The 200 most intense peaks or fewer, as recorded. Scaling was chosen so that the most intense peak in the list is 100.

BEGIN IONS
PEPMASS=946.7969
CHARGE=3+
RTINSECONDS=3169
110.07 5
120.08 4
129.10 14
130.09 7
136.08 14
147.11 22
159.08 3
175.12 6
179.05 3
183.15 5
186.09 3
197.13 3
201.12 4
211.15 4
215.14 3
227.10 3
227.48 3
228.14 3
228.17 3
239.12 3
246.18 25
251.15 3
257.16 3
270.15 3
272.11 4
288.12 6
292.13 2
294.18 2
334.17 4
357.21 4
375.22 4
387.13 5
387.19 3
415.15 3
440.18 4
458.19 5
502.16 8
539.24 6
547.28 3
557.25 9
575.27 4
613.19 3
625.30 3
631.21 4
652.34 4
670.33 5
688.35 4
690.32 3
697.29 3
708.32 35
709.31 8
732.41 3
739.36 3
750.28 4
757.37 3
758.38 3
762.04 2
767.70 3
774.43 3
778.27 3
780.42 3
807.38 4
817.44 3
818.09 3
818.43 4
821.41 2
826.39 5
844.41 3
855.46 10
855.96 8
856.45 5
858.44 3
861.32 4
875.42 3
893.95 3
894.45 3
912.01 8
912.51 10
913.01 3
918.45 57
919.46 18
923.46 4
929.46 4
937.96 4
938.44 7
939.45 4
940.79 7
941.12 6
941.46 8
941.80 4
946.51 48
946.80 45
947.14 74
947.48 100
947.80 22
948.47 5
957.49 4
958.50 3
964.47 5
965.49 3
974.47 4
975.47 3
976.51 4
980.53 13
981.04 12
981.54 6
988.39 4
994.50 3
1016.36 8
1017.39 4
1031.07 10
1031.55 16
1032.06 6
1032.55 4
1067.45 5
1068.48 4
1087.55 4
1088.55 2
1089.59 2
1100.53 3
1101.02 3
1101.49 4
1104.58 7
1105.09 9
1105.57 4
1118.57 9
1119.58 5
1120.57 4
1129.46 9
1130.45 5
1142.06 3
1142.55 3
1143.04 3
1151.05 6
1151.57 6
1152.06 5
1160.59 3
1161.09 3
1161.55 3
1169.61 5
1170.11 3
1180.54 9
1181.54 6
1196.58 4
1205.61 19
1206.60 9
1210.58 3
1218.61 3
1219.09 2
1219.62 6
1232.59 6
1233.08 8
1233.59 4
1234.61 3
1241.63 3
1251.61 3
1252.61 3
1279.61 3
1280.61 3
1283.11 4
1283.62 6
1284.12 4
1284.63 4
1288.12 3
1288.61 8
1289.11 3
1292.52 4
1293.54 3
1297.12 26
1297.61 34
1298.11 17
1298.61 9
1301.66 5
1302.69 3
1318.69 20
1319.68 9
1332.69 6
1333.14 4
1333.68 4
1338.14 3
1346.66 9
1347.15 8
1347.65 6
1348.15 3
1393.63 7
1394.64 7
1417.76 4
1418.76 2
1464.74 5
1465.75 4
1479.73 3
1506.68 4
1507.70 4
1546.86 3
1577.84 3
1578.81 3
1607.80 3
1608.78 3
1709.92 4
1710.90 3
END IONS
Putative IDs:
1) C[Pyro-carbamidomethyl]KDDEFTHLYTLIVRPNNTYEVK - 0.75
Observed mass: 2837.369 Da
Peak assignments: 110.07 [imm H]; 120.08 [imm F]; 129.10 [y1-H2O]; 130.09 [y1-NH3]; 136.08 [imm Y]; 147.11 [y1]; 246.18 [y2]; 272.11 [b2]; 357.21 [y3-H2O]; 375.22 [y3]; 387.13 [b3]; 502.16 [b4]; 613.19 [b5-H2O]; 631.21 [b5]; 697.29 [b11(2+)]; 750.28 [a6]; 778.27 [b6]; 818.09 [y20(3+)]; 818.43 [y20(3+) M+1]; 855.46 [y14(2+)]; 855.96 [y14(2+) M+1]; 861.32 [b7-H2O]; 912.01 [y15(2+)]; 912.51 [y15(2+) M+1]; 913.01 [y15(2+) M+2]; 929.46 [b15-NH3(2+)]; 937.96 [b15(2+)]; 940.79 [precursor-H2O(3+)]; 941.12 [precursor-H2O(3+) M+1]; 941.46 [precursor-H2O(3+) M+2]; 941.80 [precursor-H2O(3+) M+3]; 946.80 [precursor(3+)]; 947.14 [precursor(3+) M+1]; 964.47 [y8]; 980.53 [y16(2+)]; 981.04 [y16(2+) M+1]; 981.54 [y16(2+) M+2]; 1016.36 [b8]; 1031.07 [y17(2+)]; 1100.53 [b18(2+)]; 1104.58 [y18(2+)]; 1105.09 [y18(2+) M+1]; 1129.46 [b9]; 1130.45 [b9 M+1]; 1142.06 [b19-H2O(2+)]; 1151.05 [b19(2+)]; 1160.59 [y19-NH3(2+)]; 1161.09 [y19-NH3(2+) M+1]; 1232.59 [b20(2+)]; 1288.12 [b21-H2O(2+)]; 1288.61 [b21-NH3(2+)]; 1289.11 [b21-NH3(2+) M+1]; 1292.52 [b10]; 1297.12 [b21(2+)]; 1297.61 [b21(2+) M+1]; 1298.11 [b21(2+) M+2]; 1298.61 [b21(2+) M+3]; 1338.14 [b22-NH3(2+)]; 1346.66 [b22(2+)]; 1347.15 [b22(2+) M+1]; 1347.65 [b22(2+) M+2]; 1348.15 [b22(2+) M+3]; 1506.68 [b12]; 1546.86 [y13]; 1709.92 [y14]

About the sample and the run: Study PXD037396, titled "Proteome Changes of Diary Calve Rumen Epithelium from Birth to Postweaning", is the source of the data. Sample origin: Bos taurus. The sample was digested using trypsin. Fragmentation was carried out by HCD, with Q Exactive HF as the instrument.